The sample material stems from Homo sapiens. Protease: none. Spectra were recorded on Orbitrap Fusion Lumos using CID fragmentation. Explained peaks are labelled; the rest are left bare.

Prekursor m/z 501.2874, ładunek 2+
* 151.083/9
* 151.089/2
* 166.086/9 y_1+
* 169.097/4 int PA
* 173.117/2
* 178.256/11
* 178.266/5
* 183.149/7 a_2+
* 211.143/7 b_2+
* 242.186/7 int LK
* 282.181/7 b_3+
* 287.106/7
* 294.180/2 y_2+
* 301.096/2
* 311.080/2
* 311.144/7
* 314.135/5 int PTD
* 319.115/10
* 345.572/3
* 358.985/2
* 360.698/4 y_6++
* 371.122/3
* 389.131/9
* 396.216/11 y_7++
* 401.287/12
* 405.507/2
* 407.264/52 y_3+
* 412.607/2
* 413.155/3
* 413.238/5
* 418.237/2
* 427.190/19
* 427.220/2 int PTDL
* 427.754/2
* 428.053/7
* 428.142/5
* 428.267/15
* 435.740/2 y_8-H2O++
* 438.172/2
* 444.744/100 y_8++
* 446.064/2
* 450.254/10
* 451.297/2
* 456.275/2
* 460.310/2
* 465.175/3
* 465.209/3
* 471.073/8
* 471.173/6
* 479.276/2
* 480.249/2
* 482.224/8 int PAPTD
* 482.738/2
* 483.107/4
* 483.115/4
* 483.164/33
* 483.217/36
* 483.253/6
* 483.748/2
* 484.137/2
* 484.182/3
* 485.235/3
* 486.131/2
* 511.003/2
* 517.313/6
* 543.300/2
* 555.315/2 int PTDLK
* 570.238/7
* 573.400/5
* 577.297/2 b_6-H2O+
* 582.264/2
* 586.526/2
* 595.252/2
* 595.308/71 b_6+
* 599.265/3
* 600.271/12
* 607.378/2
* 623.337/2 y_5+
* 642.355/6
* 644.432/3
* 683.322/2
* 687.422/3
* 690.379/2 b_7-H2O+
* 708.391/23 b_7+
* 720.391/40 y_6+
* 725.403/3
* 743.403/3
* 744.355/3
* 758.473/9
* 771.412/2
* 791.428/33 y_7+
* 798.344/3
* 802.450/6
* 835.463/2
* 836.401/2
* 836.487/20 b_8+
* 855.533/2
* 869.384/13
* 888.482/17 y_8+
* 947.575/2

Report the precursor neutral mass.
The value is 1000.560 Da, the product of (m/z − 1.00728) and 2.

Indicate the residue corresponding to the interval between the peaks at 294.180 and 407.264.
That is a gap of 113.084, so it matches leucine or isoleucine (L/I) (residue mass 113.084).

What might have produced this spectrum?
1. IPAPTDLKF (confidence 99%)

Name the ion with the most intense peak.
m/z 444.744 is labelled y_8++, which refers to the last 8 residues (PAPTDLKF), charge 2+.

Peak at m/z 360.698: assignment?
m/z 360.698, ion y_6++, the last 6 residues (PTDLKF), charge 2+.

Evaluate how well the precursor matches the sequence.
The error is +0.9 ppm, given a calculated m/z of 501.2869.

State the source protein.
Fibronectin (FN1, P02751), residues 1813 to 1821.